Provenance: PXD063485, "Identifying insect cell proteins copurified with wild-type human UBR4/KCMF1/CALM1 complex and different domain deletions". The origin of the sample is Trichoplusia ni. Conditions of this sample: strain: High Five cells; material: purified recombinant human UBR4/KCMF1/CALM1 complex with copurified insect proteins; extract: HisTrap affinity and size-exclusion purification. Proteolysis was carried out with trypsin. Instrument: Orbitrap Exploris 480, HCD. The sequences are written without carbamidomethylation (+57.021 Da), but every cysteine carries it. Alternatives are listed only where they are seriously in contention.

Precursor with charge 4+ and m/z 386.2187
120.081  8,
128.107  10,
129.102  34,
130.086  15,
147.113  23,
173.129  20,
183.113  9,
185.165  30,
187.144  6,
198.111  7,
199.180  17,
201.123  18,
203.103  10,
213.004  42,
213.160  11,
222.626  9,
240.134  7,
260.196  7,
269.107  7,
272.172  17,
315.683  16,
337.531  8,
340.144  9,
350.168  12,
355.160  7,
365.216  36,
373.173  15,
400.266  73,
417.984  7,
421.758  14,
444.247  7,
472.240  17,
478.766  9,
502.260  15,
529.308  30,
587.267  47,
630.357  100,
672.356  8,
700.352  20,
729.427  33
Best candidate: KEDVDLIVTEPRK [confident, 99%]
Modified residues: none | Chemical formula: C67H116N18O23 | Monoisotopic mass: 1540.8461 Da | Precursor error: -0.2 ppm | Explained intensity: 75% | Cleavages seen: 9 of 12 | Taxon: Trichoplusia ni | Observed mass: 1540.846 Da
Peak identities:
120.081  8 unassigned,
128.107  10 unassigned,
129.102  34 y1-H2O,
130.086  15 y1-NH3,
147.113  23 y1,
173.129  20 int VT-CO,
183.113  9 int VT-H2O,
185.165  30 int IV-CO,
187.144  6 unassigned,
198.111  7 unassigned,
199.180  17 unassigned,
201.123  18 int VT,
203.103  10 unassigned,
213.004  42 unassigned,
213.160  11 int IV,
222.626  9 unassigned,
240.134  7 b2-H2O,
260.196  7 unassigned,
269.107  7 unassigned,
272.172  17 unassigned,
315.683  16 y5(2+),
337.531  8 unassigned,
340.144  9 unassigned,
350.168  12 unassigned,
355.160  7 b3-H2O,
365.216  36 y6(2+),
373.173  15 b3,
400.266  73 y3,
417.984  7 unassigned,
421.758  14 y7(2+),
444.247  7 a4,
472.240  17 b4,
478.766  9 unassigned,
502.260  15 unassigned,
529.308  30 y4,
587.267  47 b5,
630.357  100 y5,
672.356  8 a6,
700.352  20 b6,
729.427  33 y6